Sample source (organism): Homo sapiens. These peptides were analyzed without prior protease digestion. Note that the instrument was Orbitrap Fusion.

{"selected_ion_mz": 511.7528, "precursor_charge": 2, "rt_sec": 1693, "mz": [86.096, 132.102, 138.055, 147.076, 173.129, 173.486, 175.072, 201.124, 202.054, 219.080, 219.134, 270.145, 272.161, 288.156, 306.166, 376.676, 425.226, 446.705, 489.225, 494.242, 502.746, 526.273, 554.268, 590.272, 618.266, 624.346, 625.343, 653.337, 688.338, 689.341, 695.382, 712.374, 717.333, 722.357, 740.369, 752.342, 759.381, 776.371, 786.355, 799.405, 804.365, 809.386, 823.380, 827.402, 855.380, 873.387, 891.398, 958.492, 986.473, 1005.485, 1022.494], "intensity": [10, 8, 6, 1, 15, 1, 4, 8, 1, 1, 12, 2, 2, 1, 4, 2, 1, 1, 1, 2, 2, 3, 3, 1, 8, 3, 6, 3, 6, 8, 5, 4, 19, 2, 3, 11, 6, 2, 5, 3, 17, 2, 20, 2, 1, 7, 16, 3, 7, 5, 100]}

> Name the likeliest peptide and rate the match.
AM(+15.99)NREVSSL, confident, 99%

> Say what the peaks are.
y1	132.102
y2	219.134
y3	306.166
b2	219.080
b4	489.225
b5	618.266
b6	717.333
b7	804.365
b8	891.398
y2-H2O	201.124
y3-H2O	288.156
b4-CH4SO	425.226
b5-CH4SO	554.268
b6-CH4SO	653.337
b7-CH4SO	740.369
b7-H2O	786.355
b8-CH4SO	827.402
b8-H2O	873.387
a5	590.272
a6	689.341
a7	776.371
p-H2O++	502.746
p	1022.494
imm. L/I	86.096

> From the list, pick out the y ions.
y1, y2 and y3.

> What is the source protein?
Myosin-9 (MYH9, P35579), residues 1909 to 1917.

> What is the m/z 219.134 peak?
m/z 219.134 represents y2, namely the last 2 residues (SL), charge 1+.